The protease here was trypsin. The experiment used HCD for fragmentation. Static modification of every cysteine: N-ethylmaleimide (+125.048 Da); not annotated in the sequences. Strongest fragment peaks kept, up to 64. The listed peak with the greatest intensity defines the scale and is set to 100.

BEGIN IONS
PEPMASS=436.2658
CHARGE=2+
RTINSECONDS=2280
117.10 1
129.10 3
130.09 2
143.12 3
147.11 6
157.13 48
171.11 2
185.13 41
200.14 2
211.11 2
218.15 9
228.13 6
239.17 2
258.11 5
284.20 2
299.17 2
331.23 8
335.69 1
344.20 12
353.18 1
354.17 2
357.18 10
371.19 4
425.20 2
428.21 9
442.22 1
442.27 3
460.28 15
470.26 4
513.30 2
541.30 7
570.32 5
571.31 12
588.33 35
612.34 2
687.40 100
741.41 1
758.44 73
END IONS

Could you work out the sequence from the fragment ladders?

Taking the precursor at m/z 436.2658 with its charge of 2+, we get a neutral mass of 870.517 Da.

With water plus a proton (19.018) as the starting point, the y ladder from the C-terminus reads:
y1 147.11: +128.09 = K
y2 218.15: +71.04 = A
y3 331.23: +113.08 = L/I
y4 460.28: +129.05 = E
y5 588.33: +128.05 = Q
y6 687.40: +99.07 = V
y7 758.44: +71.04 = A
From the last y ion up to MH+: 113.08 = L/I

For the b series, read from the N-terminus and start from a proton (1.007):
b2 185.13: +184.12 = a gap that may be A + L/I (this step gives no order)
b3 284.20: +99.07 = V
b5 541.30: +257.10 = a gap that may be A + W, or E + Q (this step gives no order)
Gap from the last b ion to MH+ - H2O: 312.21 = a gap consistent with R + R

Peptide match LAVQEIAK; calc. mass 870.517 Da. Caveat: nothing in these steps tells L from I.

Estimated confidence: near certain
Annotation: 129.10 -> y1-H2O | 130.09 -> y1-NH3 | 143.12 -> internal AV-CO | 147.11 -> y1 | 157.13 -> a2 | 171.11 -> internal AV | 185.13 -> b2 | 200.14 -> y2-H2O | 218.15 -> y2 | 228.13 -> internal VQ | 258.11 -> internal QE | 284.20 -> b3 | 299.17 -> internal AVQ | 331.23 -> y3 | 335.69 -> y6-NH3²⁺ | 344.20 -> y6²⁺ | 353.18 -> internal QEI-H2O | 357.18 -> internal VQE | 371.19 -> internal QEI | 428.21 -> internal AVQE | 442.27 -> y4-H2O | 460.28 -> y4 | 470.26 -> internal VQEI | 513.30 -> a5 | 541.30 -> b5 | 570.32 -> y5-H2O | 571.31 -> y5-NH3 | 588.33 -> y5 | 687.40 -> y6 | 741.41 -> y7-NH3 | 758.44 -> y7